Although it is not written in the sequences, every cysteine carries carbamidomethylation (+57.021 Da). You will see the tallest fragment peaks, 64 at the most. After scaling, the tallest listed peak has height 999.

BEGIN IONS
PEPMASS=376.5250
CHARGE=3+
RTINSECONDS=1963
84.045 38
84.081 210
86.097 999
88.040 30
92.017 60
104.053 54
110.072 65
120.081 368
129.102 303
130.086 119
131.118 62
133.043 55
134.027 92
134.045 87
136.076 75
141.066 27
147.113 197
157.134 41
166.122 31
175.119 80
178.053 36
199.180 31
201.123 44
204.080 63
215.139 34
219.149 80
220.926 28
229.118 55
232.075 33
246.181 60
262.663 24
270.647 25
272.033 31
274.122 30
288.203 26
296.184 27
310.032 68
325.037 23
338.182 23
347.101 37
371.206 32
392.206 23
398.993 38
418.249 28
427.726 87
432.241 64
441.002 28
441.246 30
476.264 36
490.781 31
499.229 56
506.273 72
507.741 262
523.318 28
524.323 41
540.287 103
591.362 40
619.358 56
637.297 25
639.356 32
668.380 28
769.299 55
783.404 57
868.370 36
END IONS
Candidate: ICAN(+0.98)KYMVK
Certainty: 0.99
Calculated monoisotopic mass: 1126.5515 Da | Precursor mass error: +1.5 ppm | Matched intensity: 57% | Backbone bonds with an ion: 7 of 8 | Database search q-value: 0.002
Peak identities: {"84.081": "imm K-NH3", "86.097": "imm L/I", "104.053": "imm M", "129.102": "y1-H2O", "130.086": "y1-NH3", "133.043": "imm C(cam)", "136.076": "imm Y", "147.113": "y1", "204.080": "int. CA-CO", "232.075": "int. CA", "246.181": "y2", "270.647": "y4 2+", "274.122": "b2", "347.101": "int. CAN(+0.98)", "392.206": "y6 2+", "427.726": "y7 2+", "499.229": "y8-NH3 2+", "507.741": "y8 2+", "540.287": "y4", "668.380": "y5", "783.404": "y6"}

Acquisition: Sample organism: Homo sapiens. The sample: strain: HEK-293T; material: cells. Digestion enzyme: trypsin. MS2 spectra: HCD, acquired on Q Exactive.